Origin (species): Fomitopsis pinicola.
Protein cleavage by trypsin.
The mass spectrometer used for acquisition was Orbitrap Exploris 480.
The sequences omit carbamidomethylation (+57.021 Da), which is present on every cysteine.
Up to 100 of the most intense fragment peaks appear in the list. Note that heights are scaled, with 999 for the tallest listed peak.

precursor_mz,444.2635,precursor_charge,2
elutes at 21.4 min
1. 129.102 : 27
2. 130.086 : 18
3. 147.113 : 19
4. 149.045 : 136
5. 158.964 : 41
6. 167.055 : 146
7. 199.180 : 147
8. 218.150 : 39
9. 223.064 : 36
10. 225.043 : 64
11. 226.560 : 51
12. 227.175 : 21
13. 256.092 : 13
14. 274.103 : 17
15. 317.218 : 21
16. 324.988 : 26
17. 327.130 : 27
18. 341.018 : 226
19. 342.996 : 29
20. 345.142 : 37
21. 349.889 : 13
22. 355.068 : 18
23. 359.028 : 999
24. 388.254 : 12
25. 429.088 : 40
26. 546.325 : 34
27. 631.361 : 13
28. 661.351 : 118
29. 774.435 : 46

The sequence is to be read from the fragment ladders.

Precursor at m/z 444.2635 and 2+, hence neutral mass 886.512 Da.

y-ion series, C-terminus onward, starting at 19.018 (water plus a proton):
y1 147.113: +128.095 = K
y2 218.150: +71.037 = A
y3 317.218: +99.068 = V
y4 388.254: +71.036 = A
y6 546.325: +158.071 = tentatively A + S, or G + T, order unknown
y7 661.351: +115.026 = D
y8 774.435: +113.084 = L/I
How far from the last y ion to MH+? 113.08 = L/I

Putting the steps together: LLD[gap 158.071]AVAK. This is not a full sequence. Each L may be isoleucine.

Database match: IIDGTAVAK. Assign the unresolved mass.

158.071 Da is GT, whose residues add up to 158.069.
The peptide's calculated mass is 886.512 Da.

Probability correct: 99%
Interpreted peaks:
129.102,y1-H2O
130.086,y1-NH3
147.113,y1
199.180,a2
218.150,y2
227.175,b2
317.218,y3
388.254,y4
546.325,y6
661.351,y7
774.435,y8